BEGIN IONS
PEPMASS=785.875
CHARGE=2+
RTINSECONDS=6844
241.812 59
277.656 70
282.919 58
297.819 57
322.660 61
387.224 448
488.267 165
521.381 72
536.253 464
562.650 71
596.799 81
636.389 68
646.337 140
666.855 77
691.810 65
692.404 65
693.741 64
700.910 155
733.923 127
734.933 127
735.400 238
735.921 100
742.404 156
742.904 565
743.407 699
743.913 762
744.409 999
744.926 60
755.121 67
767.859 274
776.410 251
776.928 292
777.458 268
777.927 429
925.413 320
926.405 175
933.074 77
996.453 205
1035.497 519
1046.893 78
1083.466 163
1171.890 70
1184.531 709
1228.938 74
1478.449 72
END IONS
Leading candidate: KEMFPYEASTPTGI
How sure: very likely
Mods: none | Formula: C71H107N15O23S | Theoretical neutral mass: 1569.7385 Da | Share of listed intensity explained: 32% | Bonds covered: 6 of 13 | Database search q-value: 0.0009 | Taxon: Homo sapiens | Stretches of unproven order: K1-F4, P5-E7, P11-T12, G13-I14
Matched peaks: y4 387.224, y5 488.267, b4 536.253, y7 646.337, b12++ 691.810, b7 925.413, b8 996.453, y10 1035.497, b9 1083.466, b10 1184.531

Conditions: This sample is of Homo sapiens origin. The sample: material: peripheral blood mononuclear cells; clinical group: acute myeloid leukemia; extract: HLA-bound peptides (immunoprecipitation). The peptides went into the measurement without being digested by a protease. Tandem mass spectra were obtained by CID.